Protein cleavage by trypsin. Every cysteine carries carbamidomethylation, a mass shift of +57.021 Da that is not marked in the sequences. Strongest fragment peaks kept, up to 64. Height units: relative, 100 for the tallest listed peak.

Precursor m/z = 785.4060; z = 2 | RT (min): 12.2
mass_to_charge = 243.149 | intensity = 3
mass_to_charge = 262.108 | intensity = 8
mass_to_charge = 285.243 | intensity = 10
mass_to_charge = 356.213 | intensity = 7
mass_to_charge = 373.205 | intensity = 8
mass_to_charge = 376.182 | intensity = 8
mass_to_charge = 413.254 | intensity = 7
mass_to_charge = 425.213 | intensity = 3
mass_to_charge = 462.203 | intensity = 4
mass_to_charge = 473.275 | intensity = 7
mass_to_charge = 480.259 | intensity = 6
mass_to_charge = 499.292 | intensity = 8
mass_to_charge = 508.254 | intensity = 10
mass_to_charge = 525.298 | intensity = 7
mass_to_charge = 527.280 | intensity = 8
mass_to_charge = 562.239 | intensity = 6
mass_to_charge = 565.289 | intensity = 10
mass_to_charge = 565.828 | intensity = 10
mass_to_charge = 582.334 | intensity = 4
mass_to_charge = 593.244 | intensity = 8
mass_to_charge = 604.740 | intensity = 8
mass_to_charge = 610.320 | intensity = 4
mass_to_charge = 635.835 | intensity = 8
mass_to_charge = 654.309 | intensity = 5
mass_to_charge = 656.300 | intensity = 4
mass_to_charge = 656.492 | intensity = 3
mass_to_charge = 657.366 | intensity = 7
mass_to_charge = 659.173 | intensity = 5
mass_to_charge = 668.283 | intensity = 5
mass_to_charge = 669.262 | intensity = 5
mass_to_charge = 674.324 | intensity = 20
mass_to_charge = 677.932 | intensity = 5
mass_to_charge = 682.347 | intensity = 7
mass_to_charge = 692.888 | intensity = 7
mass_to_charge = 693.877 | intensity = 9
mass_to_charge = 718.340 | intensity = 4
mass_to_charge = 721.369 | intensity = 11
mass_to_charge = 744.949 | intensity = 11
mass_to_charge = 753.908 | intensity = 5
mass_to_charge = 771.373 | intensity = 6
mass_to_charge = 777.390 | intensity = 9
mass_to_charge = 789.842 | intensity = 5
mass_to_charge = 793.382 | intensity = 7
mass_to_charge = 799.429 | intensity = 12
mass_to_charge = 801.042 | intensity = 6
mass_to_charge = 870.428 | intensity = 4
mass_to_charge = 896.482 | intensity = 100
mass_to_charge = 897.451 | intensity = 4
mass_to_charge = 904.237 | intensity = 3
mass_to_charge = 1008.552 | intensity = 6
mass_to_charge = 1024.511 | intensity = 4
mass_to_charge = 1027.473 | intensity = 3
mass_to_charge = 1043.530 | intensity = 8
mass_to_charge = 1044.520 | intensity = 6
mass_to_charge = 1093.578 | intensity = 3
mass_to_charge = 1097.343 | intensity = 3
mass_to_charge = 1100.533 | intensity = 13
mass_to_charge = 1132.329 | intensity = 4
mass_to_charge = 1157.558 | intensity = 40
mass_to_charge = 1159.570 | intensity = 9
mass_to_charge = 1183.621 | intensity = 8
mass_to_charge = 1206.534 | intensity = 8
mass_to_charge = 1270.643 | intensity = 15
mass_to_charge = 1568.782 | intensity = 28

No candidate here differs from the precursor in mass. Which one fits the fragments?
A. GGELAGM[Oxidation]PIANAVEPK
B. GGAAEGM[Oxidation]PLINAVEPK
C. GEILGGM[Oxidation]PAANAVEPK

Choice C (GEILGGM[Oxidation]PAANAVEPK).

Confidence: 99%
Explained peaks: 373.205 [y(3)]; 425.213 [PAANA internal]; 525.298 [y(5)-18]; 527.280 [b(6)]; 610.320 [b(7)-64]; 635.835 [y(13)^2]; 656.300 [b(7)-18]; 657.366 [y(6)]; 674.324 [b(7)]; 771.373 [b(8)]; 799.429 [y(8)]; 896.482 [y(9)]; 1027.473 [b(11)]; 1043.530 [y(10)]; 1100.533 [y(11)]; 1157.558 [y(12)]; 1270.643 [y(13)]